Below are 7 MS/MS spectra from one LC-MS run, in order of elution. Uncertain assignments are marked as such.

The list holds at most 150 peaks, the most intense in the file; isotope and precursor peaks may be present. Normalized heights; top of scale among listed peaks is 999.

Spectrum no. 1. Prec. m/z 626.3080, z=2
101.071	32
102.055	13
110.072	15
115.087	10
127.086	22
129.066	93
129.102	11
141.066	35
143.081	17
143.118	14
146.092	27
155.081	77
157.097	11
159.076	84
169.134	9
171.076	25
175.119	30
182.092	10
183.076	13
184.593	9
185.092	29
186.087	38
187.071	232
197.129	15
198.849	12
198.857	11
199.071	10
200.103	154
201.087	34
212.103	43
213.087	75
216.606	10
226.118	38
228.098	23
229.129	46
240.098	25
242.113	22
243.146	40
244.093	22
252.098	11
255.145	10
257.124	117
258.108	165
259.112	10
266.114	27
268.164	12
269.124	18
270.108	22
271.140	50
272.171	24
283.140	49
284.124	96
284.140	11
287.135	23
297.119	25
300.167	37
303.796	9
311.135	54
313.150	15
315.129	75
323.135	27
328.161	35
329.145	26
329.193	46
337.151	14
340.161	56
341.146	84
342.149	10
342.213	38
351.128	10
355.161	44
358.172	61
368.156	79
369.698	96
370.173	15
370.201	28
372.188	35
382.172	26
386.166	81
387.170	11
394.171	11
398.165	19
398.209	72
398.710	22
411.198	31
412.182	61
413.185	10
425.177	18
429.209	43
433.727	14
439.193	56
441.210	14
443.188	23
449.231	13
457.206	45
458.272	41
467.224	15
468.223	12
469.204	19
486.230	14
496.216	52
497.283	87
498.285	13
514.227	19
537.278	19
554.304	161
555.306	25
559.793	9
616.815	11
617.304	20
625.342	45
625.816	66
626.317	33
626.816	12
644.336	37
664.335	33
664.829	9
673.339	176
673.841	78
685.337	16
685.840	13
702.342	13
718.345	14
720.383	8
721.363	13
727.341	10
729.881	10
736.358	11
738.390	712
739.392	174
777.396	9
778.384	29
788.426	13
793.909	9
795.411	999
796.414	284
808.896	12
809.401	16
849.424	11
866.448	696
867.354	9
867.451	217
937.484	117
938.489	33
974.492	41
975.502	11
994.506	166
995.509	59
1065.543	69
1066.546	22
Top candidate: unassigned

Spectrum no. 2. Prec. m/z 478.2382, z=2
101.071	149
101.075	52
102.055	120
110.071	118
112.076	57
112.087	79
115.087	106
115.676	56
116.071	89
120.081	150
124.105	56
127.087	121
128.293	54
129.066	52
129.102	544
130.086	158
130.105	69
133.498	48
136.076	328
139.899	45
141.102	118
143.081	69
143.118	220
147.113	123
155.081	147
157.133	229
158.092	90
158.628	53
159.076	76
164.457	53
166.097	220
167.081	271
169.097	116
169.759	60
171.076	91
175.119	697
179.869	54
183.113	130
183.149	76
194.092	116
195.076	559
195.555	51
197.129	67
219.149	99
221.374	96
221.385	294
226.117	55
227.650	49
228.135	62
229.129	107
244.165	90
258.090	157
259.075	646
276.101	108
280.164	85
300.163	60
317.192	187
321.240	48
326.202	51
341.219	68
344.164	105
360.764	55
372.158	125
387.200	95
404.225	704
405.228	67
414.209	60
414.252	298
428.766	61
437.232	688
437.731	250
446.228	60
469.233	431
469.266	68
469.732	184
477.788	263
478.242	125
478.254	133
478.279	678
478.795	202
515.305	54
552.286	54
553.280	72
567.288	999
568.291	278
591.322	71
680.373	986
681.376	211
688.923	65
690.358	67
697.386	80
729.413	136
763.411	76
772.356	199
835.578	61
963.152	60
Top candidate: QM[+15.9949]IYSAAR
Assignment confidence: confident
Precursor mass error: +2.7 ppm
Residues the ladder does not order: none
Fragment matches:
101.071	a1
112.087	imm(R-NH3)
115.087	internal AA-CO
136.076	imm(Y)
143.081	internal AA
158.092	y1-NH3
159.076	internal SA
175.119	y1
229.129	y2-NH3
258.090	b2-H2O
259.075	b2-NH3
276.101	b2
300.163	y3-NH3
317.192	y3
372.158	b3-NH3
387.200	y4-NH3
404.225	y4
405.228	y4 isotope
414.209	y7^2+
469.233	p-H2O^2+
469.732	p-H2O^2+ isotope
567.288	y5
568.291	y5 isotope
680.373	y6
681.376	y6 isotope
763.411	y7-CH4SO

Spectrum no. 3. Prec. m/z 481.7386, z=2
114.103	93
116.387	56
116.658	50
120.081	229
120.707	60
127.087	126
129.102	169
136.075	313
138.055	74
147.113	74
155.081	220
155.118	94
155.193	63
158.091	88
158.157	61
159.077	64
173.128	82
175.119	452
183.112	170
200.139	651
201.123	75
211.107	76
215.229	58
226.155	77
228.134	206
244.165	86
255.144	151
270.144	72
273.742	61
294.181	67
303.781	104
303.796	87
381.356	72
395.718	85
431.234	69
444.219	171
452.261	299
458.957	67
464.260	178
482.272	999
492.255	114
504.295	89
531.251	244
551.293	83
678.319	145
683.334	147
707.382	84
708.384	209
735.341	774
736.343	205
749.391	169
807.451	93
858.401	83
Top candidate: NLGFSPGDR
Assignment confidence: confident
Precursor mass error: +0.9 ppm
Residues the ladder does not order: N1-L2, P6-D8
Fragment matches:
120.081	imm(F)
127.087	internal PG-CO
155.081	internal PG
158.091	y1-NH3
175.119	y1
200.139	a2
211.107	b2-NH3
228.134	b2
444.219	y4
531.251	y5
678.319	y6
735.341	y7
736.343	y7 isotope

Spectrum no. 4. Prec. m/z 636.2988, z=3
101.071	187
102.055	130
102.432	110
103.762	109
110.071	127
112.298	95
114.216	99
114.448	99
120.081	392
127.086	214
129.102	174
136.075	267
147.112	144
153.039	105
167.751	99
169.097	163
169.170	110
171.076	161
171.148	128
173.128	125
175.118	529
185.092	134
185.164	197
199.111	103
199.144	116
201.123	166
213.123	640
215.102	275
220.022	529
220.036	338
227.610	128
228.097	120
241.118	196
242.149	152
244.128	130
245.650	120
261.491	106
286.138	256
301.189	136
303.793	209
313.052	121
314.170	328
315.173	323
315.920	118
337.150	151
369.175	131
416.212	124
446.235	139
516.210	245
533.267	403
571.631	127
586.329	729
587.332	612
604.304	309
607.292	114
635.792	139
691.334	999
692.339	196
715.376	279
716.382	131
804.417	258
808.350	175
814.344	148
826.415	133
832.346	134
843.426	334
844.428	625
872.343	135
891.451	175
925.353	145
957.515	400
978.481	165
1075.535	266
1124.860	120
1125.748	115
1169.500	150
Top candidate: not identified

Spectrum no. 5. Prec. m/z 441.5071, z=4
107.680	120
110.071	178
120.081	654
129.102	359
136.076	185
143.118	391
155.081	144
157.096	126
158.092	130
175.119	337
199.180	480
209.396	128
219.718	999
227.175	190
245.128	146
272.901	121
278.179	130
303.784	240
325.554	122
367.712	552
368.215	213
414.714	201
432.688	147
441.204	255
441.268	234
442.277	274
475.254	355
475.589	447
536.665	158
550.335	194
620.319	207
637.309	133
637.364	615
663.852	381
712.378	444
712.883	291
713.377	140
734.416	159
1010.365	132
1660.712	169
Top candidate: not identified

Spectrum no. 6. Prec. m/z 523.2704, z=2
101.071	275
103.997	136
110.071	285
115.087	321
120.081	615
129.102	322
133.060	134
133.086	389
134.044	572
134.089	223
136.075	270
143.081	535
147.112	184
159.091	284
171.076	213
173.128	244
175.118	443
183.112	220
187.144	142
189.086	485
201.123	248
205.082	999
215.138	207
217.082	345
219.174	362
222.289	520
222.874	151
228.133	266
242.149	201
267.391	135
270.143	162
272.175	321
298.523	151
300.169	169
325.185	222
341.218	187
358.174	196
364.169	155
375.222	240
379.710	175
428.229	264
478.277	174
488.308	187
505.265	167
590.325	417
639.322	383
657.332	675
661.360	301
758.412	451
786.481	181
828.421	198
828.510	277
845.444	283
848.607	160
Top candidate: no peptide assigned

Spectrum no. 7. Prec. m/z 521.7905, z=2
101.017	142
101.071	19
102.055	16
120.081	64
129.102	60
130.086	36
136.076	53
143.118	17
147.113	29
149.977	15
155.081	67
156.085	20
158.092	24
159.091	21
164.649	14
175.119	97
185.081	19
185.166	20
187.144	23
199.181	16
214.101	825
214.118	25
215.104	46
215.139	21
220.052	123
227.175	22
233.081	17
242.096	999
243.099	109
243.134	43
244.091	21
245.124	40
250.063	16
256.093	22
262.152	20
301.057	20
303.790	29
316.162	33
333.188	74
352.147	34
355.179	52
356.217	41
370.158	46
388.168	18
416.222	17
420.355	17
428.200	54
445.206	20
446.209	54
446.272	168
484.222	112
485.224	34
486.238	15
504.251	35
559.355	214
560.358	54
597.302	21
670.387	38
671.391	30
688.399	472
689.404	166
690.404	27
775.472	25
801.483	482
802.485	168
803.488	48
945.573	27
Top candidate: unassigned

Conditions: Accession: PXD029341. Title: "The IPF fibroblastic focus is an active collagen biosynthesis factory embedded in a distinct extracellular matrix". Origin (species): Homo sapiens. For digestion, trypsin was used. The instrument was Q Exactive HF, and the fragmentation method was HCD.